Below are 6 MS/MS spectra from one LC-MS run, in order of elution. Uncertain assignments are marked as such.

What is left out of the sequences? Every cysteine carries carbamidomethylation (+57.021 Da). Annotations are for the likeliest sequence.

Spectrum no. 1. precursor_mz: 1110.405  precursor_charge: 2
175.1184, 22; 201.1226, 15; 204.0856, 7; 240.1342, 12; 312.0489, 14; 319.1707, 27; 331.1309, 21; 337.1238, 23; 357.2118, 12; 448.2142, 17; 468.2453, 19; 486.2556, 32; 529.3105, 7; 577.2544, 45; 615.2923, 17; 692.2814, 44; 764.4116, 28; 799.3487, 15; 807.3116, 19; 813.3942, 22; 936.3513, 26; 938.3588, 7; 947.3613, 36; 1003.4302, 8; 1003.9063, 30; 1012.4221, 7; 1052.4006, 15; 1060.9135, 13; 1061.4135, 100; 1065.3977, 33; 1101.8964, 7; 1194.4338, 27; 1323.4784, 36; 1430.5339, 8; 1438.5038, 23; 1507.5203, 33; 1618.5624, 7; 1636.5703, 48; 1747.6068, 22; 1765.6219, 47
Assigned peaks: 175.12 y1+ +R, 319.17 y3+ +SG, 448.21 y4+ +E, 577.25 y5+ +E, 692.28 y6+ +D, 807.31 y7+ +D, 936.35 y8+ +E, 1065.40 y9+ +E, 1194.43 y10+ +E, 1323.48 y11+ +E, 1438.50 y12+ +D, 357.21 b3+ +DIK, 486.26 b4+ +E, 615.29 b5+ +E, 1507.52 y13-H3PO4+, 1636.57 y14-H3PO4+, 1765.62 y15-H3PO4+, 947.36 y16-H3PO4++, 1003.91 y17-H3PO4++, 468.25 b4-H2O+, 799.35 b7-H3PO4+, 1430.53 b12-H3PO4+, 201.12 a2+, 1061.41 p-H3PO4++
Best candidate: DIKEES(+79.97)DEEEEDDEESGR
Estimated probability: 99%
Also possible: none
Modified residues: phosphorylation on S6; Molecular formula: C82H127N22O48P; Organism: Macaca mulatta

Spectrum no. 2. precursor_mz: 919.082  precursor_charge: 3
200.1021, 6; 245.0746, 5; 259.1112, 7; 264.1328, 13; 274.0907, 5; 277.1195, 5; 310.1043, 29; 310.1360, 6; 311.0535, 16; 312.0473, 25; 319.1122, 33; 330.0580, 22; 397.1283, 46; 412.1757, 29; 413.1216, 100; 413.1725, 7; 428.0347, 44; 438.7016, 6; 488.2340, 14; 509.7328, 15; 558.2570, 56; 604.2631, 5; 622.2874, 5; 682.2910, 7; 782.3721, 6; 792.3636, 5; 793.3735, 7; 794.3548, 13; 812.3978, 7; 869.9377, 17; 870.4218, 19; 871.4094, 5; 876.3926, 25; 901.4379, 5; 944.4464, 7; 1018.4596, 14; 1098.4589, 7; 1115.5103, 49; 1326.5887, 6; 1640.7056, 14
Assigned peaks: 792.36 y6+, 1018.46 y8+ +PE, 509.73 y8++, 1115.51 y9+ +P, 558.26 y9++, 412.18 b4+, 782.37 b7+ +QEL, 1098.46 b10+ +SND, 1326.59 b12+ +LD, 1640.71 b15+ +AQD, 310.14 DPP internal
Best candidate: (-17.03)-QKDGQELSNDLDAQDPPEDMKQDR
Estimated probability: 90%
Also possible: none
Modified residues: cyclisation to pyroglutamate on the N-terminus; Molecular formula: C111H175N33O47S

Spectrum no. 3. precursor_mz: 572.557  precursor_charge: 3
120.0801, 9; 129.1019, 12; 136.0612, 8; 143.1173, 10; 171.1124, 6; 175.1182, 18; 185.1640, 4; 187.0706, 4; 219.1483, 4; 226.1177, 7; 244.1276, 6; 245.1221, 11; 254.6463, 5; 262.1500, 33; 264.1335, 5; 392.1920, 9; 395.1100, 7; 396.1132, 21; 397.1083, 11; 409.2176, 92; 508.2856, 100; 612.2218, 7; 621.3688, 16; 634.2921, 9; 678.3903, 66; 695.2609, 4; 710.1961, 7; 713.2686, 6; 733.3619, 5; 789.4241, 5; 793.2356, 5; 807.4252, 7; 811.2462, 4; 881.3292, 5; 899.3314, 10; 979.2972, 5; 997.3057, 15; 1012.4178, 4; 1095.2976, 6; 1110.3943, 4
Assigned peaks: 175.12 y1+ +R, 262.15 y2+ +S, 409.22 y3+ +F, 508.29 y4+ +V, 254.65 y4++, 621.37 y5+ +L, 678.39 y6+ +G, 807.43 y7+ +E, 244.13 b2+ +DK, 245.12 y2-NH3+, 392.19 y3-NH3+, 789.42 y7-H2O+, 226.12 b2-H2O+, 710.20 b6-H3PO4+, 811.25 b7-H3PO4+, 997.31 b9-H3PO4+, 1110.39 b10-H3PO4+, 143.12 GL-CO internal, 171.11 GL internal, 187.07 EG internal, 120.08 immonium F
Best candidate: DKS(+79.97)DS(+79.97)DTEGLVFSR
Estimated probability: 90%
Also possible: none
Modified residues: phosphorylation on S3 and phosphorylation on S5; Molecular formula: C64H104N18O33P2

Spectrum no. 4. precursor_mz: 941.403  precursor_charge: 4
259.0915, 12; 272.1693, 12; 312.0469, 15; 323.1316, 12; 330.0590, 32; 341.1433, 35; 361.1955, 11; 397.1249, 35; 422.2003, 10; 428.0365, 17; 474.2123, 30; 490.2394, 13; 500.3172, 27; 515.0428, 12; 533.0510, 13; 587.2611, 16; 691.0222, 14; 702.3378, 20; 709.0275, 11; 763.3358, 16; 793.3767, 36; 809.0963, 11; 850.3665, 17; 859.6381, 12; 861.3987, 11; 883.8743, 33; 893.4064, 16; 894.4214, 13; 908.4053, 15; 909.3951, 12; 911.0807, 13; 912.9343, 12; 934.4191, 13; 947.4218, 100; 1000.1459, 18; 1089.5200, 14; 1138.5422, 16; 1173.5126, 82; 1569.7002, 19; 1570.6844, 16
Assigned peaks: 361.20 y2+ +WR, 490.24 y3+ +E, 763.34 y6+ +SAD, 850.37 y7+ +S, 947.42 y8+ +P, 474.21 y8++, 1173.51 y10+ +PE, 587.26 y10++, 1569.70 y14+, 911.08 y24+++, 883.87 y31++++
Best candidate: ETPSSS(+79.97)PVS(+79.97)PQETPQHESKPGLEPEPSSADEWR
Estimated probability: 20%
Also possible: ET(+79.97)PSSSPVS(+79.97)PQETPQHESKPGLEPEPSSADEWR 10%; ET(+79.97)PSSS(+79.97)PVSPQETPQHESKPGLEPEPSSADEWR 10%; ETPSSS(+79.97)PVSPQET(+79.97)PQHESKPGLEPEPSSADEWR 10%
The doubt is over which residue is modified.

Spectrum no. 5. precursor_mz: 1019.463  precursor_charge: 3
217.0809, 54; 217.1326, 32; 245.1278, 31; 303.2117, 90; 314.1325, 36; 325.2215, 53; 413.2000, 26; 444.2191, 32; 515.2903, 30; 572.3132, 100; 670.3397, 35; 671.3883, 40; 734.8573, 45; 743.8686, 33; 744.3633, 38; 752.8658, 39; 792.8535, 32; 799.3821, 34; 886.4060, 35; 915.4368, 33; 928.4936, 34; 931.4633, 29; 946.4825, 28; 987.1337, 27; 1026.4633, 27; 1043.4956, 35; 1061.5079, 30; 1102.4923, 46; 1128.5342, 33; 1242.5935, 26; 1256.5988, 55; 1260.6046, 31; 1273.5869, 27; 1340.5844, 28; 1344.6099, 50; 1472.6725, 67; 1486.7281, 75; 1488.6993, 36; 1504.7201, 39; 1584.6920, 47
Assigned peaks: 303.21 y2+ +RK, 515.29 y4+ +PD, 572.31 y5+ +G, 671.39 y6+ +V, 1026.46 y9+ +TSS(+79.97), 1340.58 y12+ +AQD, 1584.69 y14+ +PF, 792.85 y14++, 217.08 b2+ +SE, 314.13 b3+ +P, 413.20 b4+ +V, 670.34 b6+ +KE, 799.38 b7+ +E, 886.41 b8+ +S, 1102.49 b10+ +SE, 1344.61 b12+ +LE, 1472.67 b13+ +Q, 928.49 y9-H3PO4+, 1043.50 y10-H3PO4+, 1242.59 y12-H3PO4+, 1486.73 y14-H3PO4+, 743.87 y14-H3PO4++, 1273.59 y23-H3PO4++, 217.13 PF-CO internal, 245.13 PF internal, 325.22 PVK internal, 444.22 QPFA internal, 744.36 y14-H3PO4++ M+1
Best candidate: SEPVKEESSELEQPFAQDTSS(+79.97)VGPDRK
Estimated probability: 50%
Also possible: SEPVKEESSELEQPFAQDTS(+79.97)SVGPDRK 30%; SEPVKEESSELEQPFAQDT(+79.97)SSVGPDRK 15%
The doubt is over which residue is modified.

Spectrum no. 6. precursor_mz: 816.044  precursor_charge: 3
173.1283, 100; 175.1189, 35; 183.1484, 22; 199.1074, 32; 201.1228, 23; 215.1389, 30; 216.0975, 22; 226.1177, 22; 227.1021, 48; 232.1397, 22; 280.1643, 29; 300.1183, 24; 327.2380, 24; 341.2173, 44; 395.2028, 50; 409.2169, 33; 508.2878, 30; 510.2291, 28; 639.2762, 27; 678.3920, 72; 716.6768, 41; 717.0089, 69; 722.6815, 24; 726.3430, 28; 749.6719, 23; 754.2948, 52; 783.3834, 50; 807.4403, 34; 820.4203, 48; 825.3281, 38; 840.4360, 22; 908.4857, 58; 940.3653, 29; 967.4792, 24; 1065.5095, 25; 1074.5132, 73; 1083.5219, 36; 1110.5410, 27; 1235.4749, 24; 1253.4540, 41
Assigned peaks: 175.12 y1+ +R, 409.22 y3+ +FS, 508.29 y4+ +V, 678.39 y6+ +GL, 807.44 y7+ +E, 908.49 y8+ +T, 1110.54 y10+ +SD, 201.12 b2+ +SL, 1074.51 y19-H3PO4++, 280.16 b3-H2O+, 173.13 a2+, 783.38 p-H3PO4+++, 726.34 PELDRD internal
Best candidate: SLPELDRDKS(+79.97)DSDTEGLVFSR
Estimated probability: 75%
Also possible: S(+79.97)LPELDRDKSDSDTEGLVFSR 10%
The doubt is over which residue is modified.

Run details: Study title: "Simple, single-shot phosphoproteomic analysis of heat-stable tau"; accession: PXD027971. The study's record names Macaca mulatta and Rattus norvegicus. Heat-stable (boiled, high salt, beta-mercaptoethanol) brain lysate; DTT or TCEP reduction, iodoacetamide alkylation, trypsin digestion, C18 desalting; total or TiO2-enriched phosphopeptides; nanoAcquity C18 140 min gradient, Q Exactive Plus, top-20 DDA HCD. Sample conditions: material: dorsolateral prefrontal cortex; time: 25.3 years of age; age group: aged; extract: heat-stable fraction, TiO2 phosphopeptide enrichment. The protein sample was treated with trypsin for digestion.